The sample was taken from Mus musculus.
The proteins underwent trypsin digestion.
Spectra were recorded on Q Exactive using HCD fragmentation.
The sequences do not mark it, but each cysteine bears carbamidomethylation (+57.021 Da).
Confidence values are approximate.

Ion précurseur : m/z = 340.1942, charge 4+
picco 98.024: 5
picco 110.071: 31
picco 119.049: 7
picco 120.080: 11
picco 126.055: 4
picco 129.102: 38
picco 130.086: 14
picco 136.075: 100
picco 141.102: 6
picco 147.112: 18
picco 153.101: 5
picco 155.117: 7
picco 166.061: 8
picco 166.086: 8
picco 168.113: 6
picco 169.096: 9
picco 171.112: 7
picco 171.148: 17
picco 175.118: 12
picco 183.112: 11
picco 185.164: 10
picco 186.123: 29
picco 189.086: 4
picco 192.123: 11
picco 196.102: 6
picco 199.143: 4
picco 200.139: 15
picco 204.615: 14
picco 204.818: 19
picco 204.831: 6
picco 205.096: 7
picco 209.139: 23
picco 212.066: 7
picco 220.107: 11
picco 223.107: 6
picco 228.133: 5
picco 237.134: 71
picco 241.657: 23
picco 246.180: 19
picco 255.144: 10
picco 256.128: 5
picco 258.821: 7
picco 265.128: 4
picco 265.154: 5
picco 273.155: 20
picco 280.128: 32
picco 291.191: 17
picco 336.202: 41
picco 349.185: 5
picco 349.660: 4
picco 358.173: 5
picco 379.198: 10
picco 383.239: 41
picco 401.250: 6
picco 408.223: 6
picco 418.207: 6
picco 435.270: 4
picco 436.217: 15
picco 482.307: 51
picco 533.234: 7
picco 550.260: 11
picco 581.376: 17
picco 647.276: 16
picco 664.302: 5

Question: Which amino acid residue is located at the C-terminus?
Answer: Lysine (K).

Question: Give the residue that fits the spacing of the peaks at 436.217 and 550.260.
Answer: The residue mass of asparagine (N) is 114.043, which matches the gap of 114.043.

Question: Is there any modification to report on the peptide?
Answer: No, none to report.

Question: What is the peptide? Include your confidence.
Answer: KGSYNNIVVHVK - 0.99

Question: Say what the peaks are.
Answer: 110.071 = imm(H) | 129.102 = y1-H2O | 130.086 = y1-NH3 | 136.075 = imm(Y) | 147.112 = y1 | 168.113 = b2-H2O | 169.096 = b2-NH3 | 171.148 = VV-CO internal | 186.123 = b2 | 192.123 = y3²⁺ | 199.143 = VV internal | 200.139 = NI-CO internal | 209.139 = VH-CO internal | 228.133 = NI internal | 237.134 = VH internal | 241.657 = y4²⁺ | 246.180 = y2 | 255.144 = b3-H2O | 256.128 = b3-NH3 | 273.155 = b3 | 291.191 = y5²⁺ | 336.202 = VVH internal | 383.239 = y3 | 408.223 = a4 | 418.207 = b4-H2O | 435.270 = VVHV internal | 436.217 = b4 | 482.307 = y4 | 533.234 = b5-NH3 | 550.260 = b5 | 581.376 = y5 | 647.276 = b6-NH3 | 664.302 = b6

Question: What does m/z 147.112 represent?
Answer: m/z 147.112 is due to y1, that is, the last residue (K), charge 1+.

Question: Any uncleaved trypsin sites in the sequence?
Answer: The peptide has 1, after K1.